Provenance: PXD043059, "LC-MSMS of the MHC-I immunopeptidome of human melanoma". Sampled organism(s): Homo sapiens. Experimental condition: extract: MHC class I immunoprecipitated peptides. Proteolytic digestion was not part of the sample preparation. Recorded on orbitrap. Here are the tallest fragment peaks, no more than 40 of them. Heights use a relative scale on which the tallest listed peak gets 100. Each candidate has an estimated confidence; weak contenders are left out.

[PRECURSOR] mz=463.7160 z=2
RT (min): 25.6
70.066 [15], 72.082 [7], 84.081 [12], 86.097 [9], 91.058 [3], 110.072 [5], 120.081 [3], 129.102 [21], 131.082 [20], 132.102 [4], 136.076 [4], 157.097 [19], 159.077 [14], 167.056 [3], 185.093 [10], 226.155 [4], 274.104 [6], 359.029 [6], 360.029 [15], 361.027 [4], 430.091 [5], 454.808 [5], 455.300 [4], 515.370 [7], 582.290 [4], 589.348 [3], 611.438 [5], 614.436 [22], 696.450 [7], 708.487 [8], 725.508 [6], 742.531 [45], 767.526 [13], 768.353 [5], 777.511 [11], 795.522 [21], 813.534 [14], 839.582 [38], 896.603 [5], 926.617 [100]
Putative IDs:
1) SADASSNKF: 0.90
PTMs: none
Molecular formula: C38H59N11O16
Calculated mass: 925.4141 Da
Precursor error: +3.6 ppm
Bonds covered: 3 of 8
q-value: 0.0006
Measured neutral mass: 925.417 Da
Peak annotations:
582.290 y5
768.353 y7
159.077 b2
274.104 b3
131.082 a2
84.081 imm K-NH3
120.081 imm F
Looks chimeric with: SPKVRKVL (2+, m/z 463.81): y1 132.102, b2 185.093, y4 515.370, y5 614.436, b6 696.450, y6 742.531, b7 795.522, y7 839.582